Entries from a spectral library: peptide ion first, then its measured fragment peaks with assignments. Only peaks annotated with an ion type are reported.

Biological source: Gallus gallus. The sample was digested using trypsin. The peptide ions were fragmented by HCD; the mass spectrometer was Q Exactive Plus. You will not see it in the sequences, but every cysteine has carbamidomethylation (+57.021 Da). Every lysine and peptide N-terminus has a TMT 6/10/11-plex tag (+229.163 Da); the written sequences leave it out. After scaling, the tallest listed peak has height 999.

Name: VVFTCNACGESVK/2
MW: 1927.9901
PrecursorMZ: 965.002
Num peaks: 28
230.169 999 cleaved tag
301.243 378 a1
329.237 833 b1
376.274 512 y1
400.311 97 a2
428.306 594 b2
475.343 127 y2
547.380 87 a3
562.373 328 y3
575.376 380 b3
648.427 68 a4
676.421 155 b4
748.432 211 y5
836.451 83 b5
908.463 247 y6
950.493 131 b6
955.991 223 precursor-H2O(2+)
979.501 169 y7
1021.533 143 b7
1093.536 143 y8
1181.552 86 b8
1238.579 61 b9
1253.570 118 y9
1354.621 224 y10
1367.611 100 b10
1454.628 81 b11
1501.707 365 y11
1600.764 256 y12
Posterior probability: 0.99

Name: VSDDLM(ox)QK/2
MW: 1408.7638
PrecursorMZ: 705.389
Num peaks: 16
230.170 274 cleaved tag
301.242 71 a1
329.237 58 b1
376.275 108 y1
416.271 16 b2
504.331 42 y2
531.296 69 b3
587.371 38 y3-CH4SO
646.324 123 b4
651.367 15 y3
673.389 999 precursor-CH4SO(2+)
700.453 47 y4-CH4SO
731.410 19 a5
759.408 35 b5
815.482 55 y5-CH4SO
1017.535 75 y7-CH4SO
Posterior probability: 0.99

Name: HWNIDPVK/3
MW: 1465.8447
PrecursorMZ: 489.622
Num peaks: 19
110.071 334 immonium H
159.091 441 immonium W
230.170 818 cleaved tag
277.158 192 b2(2+)
286.701 163 y3(2+)
334.179 770 b3(2+)
339.232 132 a1
367.229 745 b1
376.275 920 y1
390.718 60 b4(2+)
439.717 113 b5-NH3(2+)
448.233 129 b5(2+)
475.344 337 y2
525.311 58 a2
553.308 162 b2
572.396 999 y3
667.349 332 b3
687.422 115 y4
895.462 102 b5
Posterior probability: 0.99